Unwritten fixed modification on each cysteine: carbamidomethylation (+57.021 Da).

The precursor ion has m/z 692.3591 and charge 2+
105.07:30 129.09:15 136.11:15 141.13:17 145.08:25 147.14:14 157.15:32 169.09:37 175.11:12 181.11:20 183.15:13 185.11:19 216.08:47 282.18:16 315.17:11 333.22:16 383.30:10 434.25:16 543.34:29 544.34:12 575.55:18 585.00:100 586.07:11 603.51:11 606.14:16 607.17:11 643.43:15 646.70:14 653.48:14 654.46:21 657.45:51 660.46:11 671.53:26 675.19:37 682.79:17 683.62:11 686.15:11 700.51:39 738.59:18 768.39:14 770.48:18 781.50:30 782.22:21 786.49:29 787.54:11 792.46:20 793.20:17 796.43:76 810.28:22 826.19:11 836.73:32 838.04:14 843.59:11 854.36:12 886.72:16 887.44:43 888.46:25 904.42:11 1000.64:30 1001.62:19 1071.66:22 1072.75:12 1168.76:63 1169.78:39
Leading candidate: SQPALTDQPLGEK
Confidence in the match: 0.99
Theoretical neutral mass: 1382.7042 Da
Precursor error: -0.4 ppm
Intensity explained: 41%
Backbone bonds with an ion: 9 of 12
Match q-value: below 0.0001
Source protein: Transmembrane protein (TGME49_207920, S8FF48)
Location: 709-721
Species: Toxoplasma gondii
Observed mass: 1382.704 Da
Residues whose order the peaks leave open: S1-Q2, P9-L10, G11-E12
Assigned peaks: y1 147.14 | y3 333.22 | y5 543.34 | y6 671.53 | y7 786.49 | y8 887.44 | y9 1000.64 | y10 1071.66 | y11 1168.76 | y11 2+ 585.00 | b2 216.08 | y1-H2O 129.09 | y3-H2O 315.17 | y6-H2O 653.48 | y6-NH3 654.46 | y7-H2O 768.39 | y5 13C 544.34 | y7 13C 787.54 | y8 13C 888.46 | y9 13C 1001.62 | y10 13C 1072.75 | y11 13C 1169.78

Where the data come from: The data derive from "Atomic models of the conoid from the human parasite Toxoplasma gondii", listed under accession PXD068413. Sample origin: Toxoplasma gondii. Protease: trypsin. Mass spectrometer used: Orbitrap Eclipse. Fragment masses are of low resolution, good to about 0.5 m/z.